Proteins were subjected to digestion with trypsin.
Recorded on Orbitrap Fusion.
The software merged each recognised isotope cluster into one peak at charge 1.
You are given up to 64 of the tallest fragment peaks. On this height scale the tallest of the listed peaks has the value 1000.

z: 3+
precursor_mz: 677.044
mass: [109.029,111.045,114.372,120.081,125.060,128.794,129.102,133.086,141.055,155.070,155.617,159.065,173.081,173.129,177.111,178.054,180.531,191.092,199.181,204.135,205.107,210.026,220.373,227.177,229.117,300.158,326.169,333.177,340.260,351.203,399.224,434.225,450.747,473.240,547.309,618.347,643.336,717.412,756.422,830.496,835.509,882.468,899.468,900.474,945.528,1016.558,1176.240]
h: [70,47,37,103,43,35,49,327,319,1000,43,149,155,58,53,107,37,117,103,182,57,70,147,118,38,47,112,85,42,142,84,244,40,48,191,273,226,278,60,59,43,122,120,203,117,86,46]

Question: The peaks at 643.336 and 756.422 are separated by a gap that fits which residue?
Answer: The two peaks differ by 113.086; this matches leucine or isoleucine (L/I), residue mass 113.084.

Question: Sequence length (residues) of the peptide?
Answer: 21 residues long.

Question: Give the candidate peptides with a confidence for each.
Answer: ATGKDAVIGSLADIVAITEGK
Estimated confidence: confident

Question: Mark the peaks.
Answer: 129.102 y1-H2O | 204.135 y2 | 333.177 y3 | 399.224 internal DAVI | 434.225 y4 | 450.747 b10++ | 473.240 b5 | 547.309 y5 | 618.347 y6 | 643.336 b7 | 717.412 y7 | 756.422 b8 | 830.496 y8 | 882.468 b10-H2O | 900.474 b10 | 945.528 y9 | 1016.558 y10

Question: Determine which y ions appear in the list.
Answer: y2, y3, y4, y5, y6, y7, y8, y9 and y10.